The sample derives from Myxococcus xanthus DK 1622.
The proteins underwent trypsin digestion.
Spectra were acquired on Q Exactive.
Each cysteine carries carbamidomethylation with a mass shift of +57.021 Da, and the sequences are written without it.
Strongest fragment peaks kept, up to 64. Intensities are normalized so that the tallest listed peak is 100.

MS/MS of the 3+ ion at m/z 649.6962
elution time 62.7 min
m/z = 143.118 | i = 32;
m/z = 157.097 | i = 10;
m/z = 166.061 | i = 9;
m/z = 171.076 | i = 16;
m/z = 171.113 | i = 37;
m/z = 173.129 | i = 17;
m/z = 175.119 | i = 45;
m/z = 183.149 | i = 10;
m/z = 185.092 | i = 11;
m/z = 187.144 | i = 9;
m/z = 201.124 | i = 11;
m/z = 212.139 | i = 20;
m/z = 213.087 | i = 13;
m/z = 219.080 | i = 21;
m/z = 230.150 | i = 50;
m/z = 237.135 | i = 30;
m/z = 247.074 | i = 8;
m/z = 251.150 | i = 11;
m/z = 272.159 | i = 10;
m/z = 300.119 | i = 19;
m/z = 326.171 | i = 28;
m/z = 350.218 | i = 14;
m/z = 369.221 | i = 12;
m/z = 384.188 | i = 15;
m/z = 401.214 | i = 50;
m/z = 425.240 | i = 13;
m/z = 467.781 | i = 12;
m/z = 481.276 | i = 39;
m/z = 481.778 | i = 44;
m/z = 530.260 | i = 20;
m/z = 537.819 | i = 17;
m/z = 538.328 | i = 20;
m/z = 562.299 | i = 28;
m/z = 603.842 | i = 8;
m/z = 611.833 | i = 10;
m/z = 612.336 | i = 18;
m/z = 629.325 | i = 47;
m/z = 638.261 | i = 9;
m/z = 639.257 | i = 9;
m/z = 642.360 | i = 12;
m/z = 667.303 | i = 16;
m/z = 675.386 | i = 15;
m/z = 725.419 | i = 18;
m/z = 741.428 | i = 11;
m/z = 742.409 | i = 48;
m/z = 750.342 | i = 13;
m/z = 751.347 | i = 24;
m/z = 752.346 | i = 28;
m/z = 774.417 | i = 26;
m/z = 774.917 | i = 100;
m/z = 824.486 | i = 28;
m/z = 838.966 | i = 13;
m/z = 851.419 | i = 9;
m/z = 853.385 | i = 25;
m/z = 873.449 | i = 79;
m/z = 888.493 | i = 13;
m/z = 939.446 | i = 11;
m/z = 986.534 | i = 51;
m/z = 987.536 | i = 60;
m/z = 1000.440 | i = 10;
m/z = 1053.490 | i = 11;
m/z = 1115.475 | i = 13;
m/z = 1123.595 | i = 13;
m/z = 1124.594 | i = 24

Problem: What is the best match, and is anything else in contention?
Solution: VATKPLDVHLMIVEPER, probability 0.99

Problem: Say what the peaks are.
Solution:
y7 873.449
y8 isotope 987.536
y8 986.534
int(TK) 230.150
y3 401.214
y6 742.409
y5 629.325
y1 175.119
b9 2+ isotope 481.778
b9 2+ 481.276
b2 171.113
a2 143.118
int(VH) 237.135
y9 2+ 562.299
b8 824.486
int(PLD) 326.171
y13 2+ 774.417
y4 530.260
int(TK-H2O) 212.139
b7 725.419
b10 2+ 537.819
int(PLDVHL) 675.386
y3-NH3 384.188
int(VHL) 350.218
y9 1123.595
int(PLDV) 425.240
int(HL) 251.150
y10 2+ 611.833
b3 272.159